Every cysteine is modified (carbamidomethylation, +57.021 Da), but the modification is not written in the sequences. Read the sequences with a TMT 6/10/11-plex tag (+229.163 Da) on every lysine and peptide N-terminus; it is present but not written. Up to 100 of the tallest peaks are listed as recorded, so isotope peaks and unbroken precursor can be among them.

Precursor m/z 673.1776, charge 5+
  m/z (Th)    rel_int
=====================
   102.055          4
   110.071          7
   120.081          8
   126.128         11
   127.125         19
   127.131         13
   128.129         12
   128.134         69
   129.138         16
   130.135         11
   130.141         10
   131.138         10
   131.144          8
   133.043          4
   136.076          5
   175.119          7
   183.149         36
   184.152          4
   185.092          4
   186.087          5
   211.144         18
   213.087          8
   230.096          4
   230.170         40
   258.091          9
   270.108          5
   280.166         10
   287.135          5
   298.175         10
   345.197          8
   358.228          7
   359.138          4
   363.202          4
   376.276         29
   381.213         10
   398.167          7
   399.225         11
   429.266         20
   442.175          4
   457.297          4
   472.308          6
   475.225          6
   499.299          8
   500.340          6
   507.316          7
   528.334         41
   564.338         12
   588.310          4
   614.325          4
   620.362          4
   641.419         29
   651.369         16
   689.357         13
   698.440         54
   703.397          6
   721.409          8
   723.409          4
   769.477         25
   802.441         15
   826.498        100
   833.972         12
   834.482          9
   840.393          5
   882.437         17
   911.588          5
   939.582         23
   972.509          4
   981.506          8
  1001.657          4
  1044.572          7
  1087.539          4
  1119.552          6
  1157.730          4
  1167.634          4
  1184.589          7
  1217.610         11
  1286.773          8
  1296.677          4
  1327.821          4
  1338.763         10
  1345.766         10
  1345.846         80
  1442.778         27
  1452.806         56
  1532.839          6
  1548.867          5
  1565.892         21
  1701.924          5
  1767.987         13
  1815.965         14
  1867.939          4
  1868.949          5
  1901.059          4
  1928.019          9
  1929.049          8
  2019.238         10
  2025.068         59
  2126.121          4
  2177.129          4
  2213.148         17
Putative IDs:
#1 QAVLGAGLPISTPCTTINKVCASGMK | 99%
Modified residues: only the fixed ones
Calculated monoisotopic mass: 3360.8540 Da
Explained intensity: 69%
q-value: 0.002
From protein: Acetyl-CoA acetyltransferase, mitochondrial (ACAT1, P24752)
Precursor neutral mass: 3360.852 Da
Fragment ions:
b7: 826.498
tag reporter: 128.134
y14: 2025.068
y9: 1452.806
b5: 698.440
b3: 528.334
whole tag: 230.170
int(LP-28): 183.149
b4: 641.419
y1: 376.276
b6: 769.477
b8: 939.582
y10: 1565.892
b2: 429.266
tag reporter: 127.125
int(LP): 211.144
y16: 2213.148
y6: 882.437
y4: 651.369
tag reporter: 129.138
y12: 1767.987
tag reporter: 127.131
y3: 564.338
tag reporter: 128.129
y11^2+: 833.972
tag reporter: 130.135
int(PIST): 399.225
tag reporter: 126.128
int(PIS): 298.175
tag reporter: 130.141
int(PIS-18): 280.166
y8: 1338.763
tag reporter: 131.138
y13: 1928.019
int(PC): 258.091
tag reporter: 131.144
y7: 981.506
b1: 358.228
y2: 507.316
int(NK): 472.308
a3: 500.340
int(GAG): 186.087
a8: 911.588
y10-17: 1548.867
int(LP-28) isotope: 184.152
int(TPC): 359.138
y15: 2126.121
imm. C(cam): 133.043
int(PC-28): 230.096

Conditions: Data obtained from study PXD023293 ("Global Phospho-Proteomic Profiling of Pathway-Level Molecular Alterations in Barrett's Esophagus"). Organism: Homo sapiens. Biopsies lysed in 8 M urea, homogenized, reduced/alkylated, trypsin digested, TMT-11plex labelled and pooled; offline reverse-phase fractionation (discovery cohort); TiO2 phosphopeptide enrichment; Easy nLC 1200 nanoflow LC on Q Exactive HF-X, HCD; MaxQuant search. Sample conditions: material: esophageal biopsy; multiplexed: Barrett's esophagus, paired adjacent normal and non-Barrett's control biopsies. Proteolytic enzyme: trypsin. Instrument | Q Exactive HF-X. Where isotope peaks gave a fragment's charge, it was converted to its singly charged m/z.